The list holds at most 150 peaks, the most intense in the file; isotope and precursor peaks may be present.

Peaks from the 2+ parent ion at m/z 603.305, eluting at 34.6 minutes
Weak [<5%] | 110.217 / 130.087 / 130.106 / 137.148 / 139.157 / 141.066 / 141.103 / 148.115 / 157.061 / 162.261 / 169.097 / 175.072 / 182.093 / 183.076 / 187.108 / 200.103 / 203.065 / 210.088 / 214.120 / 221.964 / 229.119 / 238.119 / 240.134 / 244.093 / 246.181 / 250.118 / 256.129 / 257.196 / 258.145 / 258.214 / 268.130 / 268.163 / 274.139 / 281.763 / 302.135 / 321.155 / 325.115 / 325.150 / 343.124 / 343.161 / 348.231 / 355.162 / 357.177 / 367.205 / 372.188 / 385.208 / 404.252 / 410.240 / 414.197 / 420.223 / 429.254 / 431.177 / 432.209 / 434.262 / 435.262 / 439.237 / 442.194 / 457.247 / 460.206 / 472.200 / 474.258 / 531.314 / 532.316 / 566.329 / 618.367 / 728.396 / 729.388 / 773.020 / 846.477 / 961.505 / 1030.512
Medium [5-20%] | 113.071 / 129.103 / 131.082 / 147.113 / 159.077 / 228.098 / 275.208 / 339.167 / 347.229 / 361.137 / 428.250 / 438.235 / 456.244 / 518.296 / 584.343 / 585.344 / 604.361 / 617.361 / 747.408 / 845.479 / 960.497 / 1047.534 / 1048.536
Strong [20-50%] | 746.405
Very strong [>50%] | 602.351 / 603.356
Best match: GTSDVEVNEKK, confident
Modified residues: none
Explained intensity: 40%
Precursor neutral mass: 1204.595 Da
Peak labels: 129.10 (y1-H2O), 130.09 (y1-NH3), 130.11 (y1-H2O 13C), 131.08 (a2), 141.07 (b2-H2O), 147.11 (y1), 148.12 (y1 13C), 159.08 (b2), 175.07 (int SD-CO), 203.07 (int SD), 214.12 (int VN), 228.10 (b3-H2O), 229.12 (int VE), 240.13 (int EK-H2O), 244.09 (int NE), 257.20 (y2-H2O), 258.15 (int EK), 275.21 (y2), 302.14 (int SDV), 325.15 (int EVN-H2O), 343.12 (b4-H2O), 343.16 (int EVN), 361.14 (b4), 372.19 (int NEK), 404.25 (y3), 431.18 (int SDVE), 432.21 (a5), 442.19 (b5-H2O), 460.21 (b5), 518.30 (y4), 617.36 (y5), 618.37 (y5 13C), 728.40 (y6-H2O), 729.39 (y6-NH3), 746.41 (y6), 747.41 (y6 13C), 845.48 (y7), 846.48 (y7 13C), 960.50 (y8), 961.51 (y8 13C), 1030.51 (y9-NH3), 1047.53 (y9), 1048.54 (y9 13C)

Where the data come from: Sample species: Homo sapiens. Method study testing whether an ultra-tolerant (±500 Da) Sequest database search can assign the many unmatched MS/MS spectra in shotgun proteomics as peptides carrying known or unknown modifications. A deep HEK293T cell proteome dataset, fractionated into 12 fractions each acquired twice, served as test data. The sample: strain: HEK293T; material: cells; method: Q Exactive, data-dependent MS/MS. Fragmentation was done with HCD.